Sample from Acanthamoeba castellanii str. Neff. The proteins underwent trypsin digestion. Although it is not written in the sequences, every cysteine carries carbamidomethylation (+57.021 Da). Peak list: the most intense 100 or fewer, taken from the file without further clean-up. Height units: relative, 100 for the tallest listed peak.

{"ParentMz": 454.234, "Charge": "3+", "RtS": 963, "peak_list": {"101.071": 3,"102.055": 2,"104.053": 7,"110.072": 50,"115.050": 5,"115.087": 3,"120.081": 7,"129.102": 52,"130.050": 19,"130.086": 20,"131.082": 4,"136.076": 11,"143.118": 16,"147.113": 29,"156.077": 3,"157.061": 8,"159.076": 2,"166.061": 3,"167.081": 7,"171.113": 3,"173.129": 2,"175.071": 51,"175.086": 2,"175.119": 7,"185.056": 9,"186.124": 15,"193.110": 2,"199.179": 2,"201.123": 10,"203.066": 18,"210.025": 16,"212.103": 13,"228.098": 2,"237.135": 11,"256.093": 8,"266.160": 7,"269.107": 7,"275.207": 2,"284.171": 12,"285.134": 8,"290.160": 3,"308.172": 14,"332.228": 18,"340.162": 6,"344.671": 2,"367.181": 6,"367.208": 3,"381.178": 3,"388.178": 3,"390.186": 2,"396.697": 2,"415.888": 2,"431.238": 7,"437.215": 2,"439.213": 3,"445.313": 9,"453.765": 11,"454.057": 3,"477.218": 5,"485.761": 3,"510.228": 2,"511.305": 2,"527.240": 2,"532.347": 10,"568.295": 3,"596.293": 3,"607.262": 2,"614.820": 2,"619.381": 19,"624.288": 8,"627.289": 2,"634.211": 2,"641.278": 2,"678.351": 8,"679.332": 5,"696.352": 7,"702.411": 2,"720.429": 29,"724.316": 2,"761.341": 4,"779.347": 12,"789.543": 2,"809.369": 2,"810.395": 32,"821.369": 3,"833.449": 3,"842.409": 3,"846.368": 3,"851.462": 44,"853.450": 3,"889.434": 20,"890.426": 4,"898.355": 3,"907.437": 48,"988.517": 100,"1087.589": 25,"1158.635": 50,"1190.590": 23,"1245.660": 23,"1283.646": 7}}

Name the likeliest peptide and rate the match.
DSAVHMTSSLGKK
Reliability: 99%
Lower-ranked matches: n/a

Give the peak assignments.
104.053: imm. M; 110.072: imm. H; 129.102: y1-H2O; 130.086: y1-NH3; 131.082: int SA-CO; 143.118: int AV-CO; 147.113: y1; 159.076: int SA; 171.113: int AV; 173.129: int SL-CO; 175.071: a2; 185.056: b2-H2O; 186.124: int GK; 201.123: int SL; 203.066: b2; 237.135: int VH; 256.093: b3-H2O; 269.107: int HM; 275.207: y2; 308.172: int AVH; 332.228: y3; 415.888: y12+++; 439.213: int AVHM; 445.313: y4; 485.761: y9-H2O++; 510.228: b5; 532.347: y5; 614.820: y12-NH3++; 619.381: y6; 641.278: b6; 702.411: y7-H2O; 720.429: y7; 724.316: b7-H2O; 833.449: y8-H2O; 851.462: y8; 988.517: y9; 1087.589: y10; 1158.635: y11; 1245.660: y12